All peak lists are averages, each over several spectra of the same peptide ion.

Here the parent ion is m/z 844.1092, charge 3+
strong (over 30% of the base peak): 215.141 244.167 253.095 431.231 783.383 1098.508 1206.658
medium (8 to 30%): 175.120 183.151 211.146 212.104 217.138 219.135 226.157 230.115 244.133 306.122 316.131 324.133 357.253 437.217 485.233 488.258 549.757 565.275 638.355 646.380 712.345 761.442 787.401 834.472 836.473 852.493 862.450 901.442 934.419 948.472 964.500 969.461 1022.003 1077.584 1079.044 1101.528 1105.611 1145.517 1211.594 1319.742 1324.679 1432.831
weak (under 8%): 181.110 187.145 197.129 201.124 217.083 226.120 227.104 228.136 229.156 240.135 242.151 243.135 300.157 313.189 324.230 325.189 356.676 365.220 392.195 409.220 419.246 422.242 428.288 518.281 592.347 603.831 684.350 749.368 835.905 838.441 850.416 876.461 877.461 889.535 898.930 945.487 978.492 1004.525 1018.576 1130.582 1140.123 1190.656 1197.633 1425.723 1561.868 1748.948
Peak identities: y2 = 244.167, y3 = 357.253, y4 = 428.288, y6 = 761.442, y7 = 889.535, y8 = 1018.576, y9 = 1105.611, y10 = 1206.658, y10++ = 603.831, y11 = 1319.742, y12 = 1432.831, y13 = 1561.868, b2 = 253.095, b3 = 324.133, b4 = 437.217, b5 = 565.275, b6 = 712.345, b6++ = 356.676, b7 = 783.383, b7++ = 392.195, b8 = 969.461, b8++ = 485.233, b9 = 1098.508, b9++ = 549.757, b10 = 1211.594, b11 = 1324.679, b12 = 1425.723, b16++ = 978.492, y2-H2O = 226.157, b3-H2O = 306.122, a4 = 409.220, a6 = 684.350, precursor-NH3+++ = 838.441, int. LP-CO = 183.151, int. LT-CO = 187.145, int. LT-H2O = 197.129, int. LP = 211.146, int. LT = 215.141, int. SE = 217.083, int. IQ = 242.151, int. EL = 243.135, int. DAI = 300.157, int. AIQ = 313.189, int. WE = 316.131, int. WFAL = 518.281
Candidate sequences:
1) HDAIQFAWELLTSEKWFALPK (99%)
Calculated monoisotopic mass: 2529.3056 Da
Share of listed intensity explained: 60%
Cleavages seen: 18 of 20
Order not shown by the fragments: H1-D2, P20-K21

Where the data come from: The biological material was derived from Escherichia coli. These are HCD spectra.